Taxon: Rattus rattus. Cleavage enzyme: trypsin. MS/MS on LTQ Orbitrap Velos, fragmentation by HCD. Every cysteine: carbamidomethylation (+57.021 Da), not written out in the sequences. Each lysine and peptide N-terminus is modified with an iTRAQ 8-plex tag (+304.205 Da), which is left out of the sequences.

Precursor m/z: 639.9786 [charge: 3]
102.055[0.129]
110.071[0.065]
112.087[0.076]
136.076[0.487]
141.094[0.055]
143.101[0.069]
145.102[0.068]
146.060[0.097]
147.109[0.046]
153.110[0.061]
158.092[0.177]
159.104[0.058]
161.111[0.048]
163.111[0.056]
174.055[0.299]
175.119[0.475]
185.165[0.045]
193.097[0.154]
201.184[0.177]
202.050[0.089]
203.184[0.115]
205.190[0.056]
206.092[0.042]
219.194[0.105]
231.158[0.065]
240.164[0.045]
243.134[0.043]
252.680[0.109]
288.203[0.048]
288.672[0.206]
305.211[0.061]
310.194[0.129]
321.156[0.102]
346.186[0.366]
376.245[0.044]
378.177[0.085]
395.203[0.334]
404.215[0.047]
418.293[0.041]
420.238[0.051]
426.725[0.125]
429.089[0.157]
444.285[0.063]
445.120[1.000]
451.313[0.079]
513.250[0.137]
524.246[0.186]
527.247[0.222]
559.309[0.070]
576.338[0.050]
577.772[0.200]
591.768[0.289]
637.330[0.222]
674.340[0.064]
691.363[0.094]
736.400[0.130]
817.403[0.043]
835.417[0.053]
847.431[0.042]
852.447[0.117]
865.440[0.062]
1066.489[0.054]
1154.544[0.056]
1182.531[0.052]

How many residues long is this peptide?
The peptide has 13 residues.

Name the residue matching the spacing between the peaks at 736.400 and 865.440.
The residue matching the gap of 129.040 is glutamate (E), residue mass 129.043.

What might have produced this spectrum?
RDDGSW[Dioxidation]EVIEGYR
Probability: 0.90

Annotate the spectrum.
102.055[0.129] immonium E
110.071[0.065] none
112.087[0.076] immonium R-NH3
136.076[0.487] immonium Y
141.094[0.055] none
143.101[0.069] none
145.102[0.068] none
146.060[0.097] none
147.109[0.046] none
153.110[0.061] none
158.092[0.177] y1-NH3
159.104[0.058] none
161.111[0.048] none
163.111[0.056] none
174.055[0.299] none
175.119[0.475] y1
185.165[0.045] none
193.097[0.154] none
201.184[0.177] none
202.050[0.089] none
203.184[0.115] none
205.190[0.056] none
206.092[0.042] none
219.194[0.105] none
231.158[0.065] b1++
240.164[0.045] none
243.134[0.043] internal IE
252.680[0.109] none
288.203[0.048] none
288.672[0.206] b2++
305.211[0.061] tag ion
310.194[0.129] none
321.156[0.102] y2-NH3
346.186[0.366] b3++
376.245[0.044] none
378.177[0.085] y3-NH3
395.203[0.334] y3
404.215[0.047] none
418.293[0.041] none
420.238[0.051] none
426.725[0.125] none
429.089[0.157] none
444.285[0.063] none
445.120[1.000] none
451.313[0.079] none
513.250[0.137] none
524.246[0.186] y4
527.247[0.222] b6++
559.309[0.070] b2-NH3
576.338[0.050] b2
577.772[0.200] none
591.768[0.289] b7++
637.330[0.222] y5
674.340[0.064] b3-NH3
691.363[0.094] b3
736.400[0.130] y6
817.403[0.043] b5-H2O
835.417[0.053] b5
847.431[0.042] y7-H2O
852.447[0.117] none
865.440[0.062] y7
1066.489[0.054] y8-NH3
1154.544[0.056] a7
1182.531[0.052] b7

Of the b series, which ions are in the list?
b1, b2, b3, b5, b6 and b7.